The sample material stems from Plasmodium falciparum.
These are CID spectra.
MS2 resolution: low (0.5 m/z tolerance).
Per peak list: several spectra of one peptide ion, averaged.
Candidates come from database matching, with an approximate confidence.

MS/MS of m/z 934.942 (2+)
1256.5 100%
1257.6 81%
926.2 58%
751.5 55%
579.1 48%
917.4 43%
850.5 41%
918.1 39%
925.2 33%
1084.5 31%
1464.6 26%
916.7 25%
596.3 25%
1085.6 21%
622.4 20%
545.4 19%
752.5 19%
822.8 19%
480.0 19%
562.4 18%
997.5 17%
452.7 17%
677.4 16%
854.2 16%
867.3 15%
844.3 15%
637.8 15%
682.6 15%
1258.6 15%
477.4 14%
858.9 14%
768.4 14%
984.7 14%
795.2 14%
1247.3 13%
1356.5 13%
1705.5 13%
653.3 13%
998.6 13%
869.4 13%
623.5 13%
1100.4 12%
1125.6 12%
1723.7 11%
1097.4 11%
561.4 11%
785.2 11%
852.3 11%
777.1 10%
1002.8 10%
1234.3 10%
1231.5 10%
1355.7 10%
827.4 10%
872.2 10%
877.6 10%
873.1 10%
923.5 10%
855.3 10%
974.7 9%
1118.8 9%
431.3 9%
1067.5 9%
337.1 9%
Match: GNNNNVGDSFVESFLQK - 0.90
PTMs: none; Calculated mass: 1867.8701 Da; Explained intensity: 48%; Backbone bonds with an ion: 7 of 16; Order taken from the database: G1-N5, G7-D8, S13-K17
Marked peaks:
1256.5 100% <y11+>
1257.6 81% <y11+ iso1>
926.2 58% <prec-H2O++>
751.5 55% <y6+>
579.1 48% <?>
917.4 43% <?>
850.5 41% <y7+>
918.1 39% <?>
925.2 33% <?>
1084.5 31% <y9+>
1464.6 26% <b14-NH3+>
916.7 25% <?>
596.3 25% <b6-NH3+>
1085.6 21% <y9+ iso1>
622.4 20% <y5+>
545.4 19% <?>
752.5 19% <y6+ iso1>
822.8 19% <?>
480.0 19% <?>
562.4 18% <?>
997.5 17% <y8+>
452.7 17% <?>
677.4 16% <?>
854.2 16% <b9-H2O+>
867.3 15% <?>
844.3 15% <?>
637.8 15% <?>
682.6 15% <?>
1258.6 15% <?>
477.4 14% <?>
858.9 14% <?>
768.4 14% <b8-NH3+>
984.7 14% <?>
795.2 14% <?>
1247.3 13% <b12+>
1356.5 13% <?>
1705.5 13% <?>
653.3 13% <b7-NH3+>
998.6 13% <y8+ iso1>
869.4 13% <?>
623.5 13% <?>
1100.4 12% <b11-H2O+>
1125.6 12% <?>
1723.7 11% <?>
1097.4 11% <?>
561.4 11% <?>
785.2 11% <b8+>
852.3 11% <?>
777.1 10% <?>
1002.8 10% <?>
1234.3 10% <?>
1231.5 10% <?>
1355.7 10% <y12+>
827.4 10% <?>
872.2 10% <b9+>
877.6 10% <?>
873.1 10% <?>
923.5 10% <?>
855.3 10% <?>
974.7 9% <?>
1118.8 9% <?>
431.3 9% <?>
1067.5 9% <y9-NH3+>
337.1 9% <?>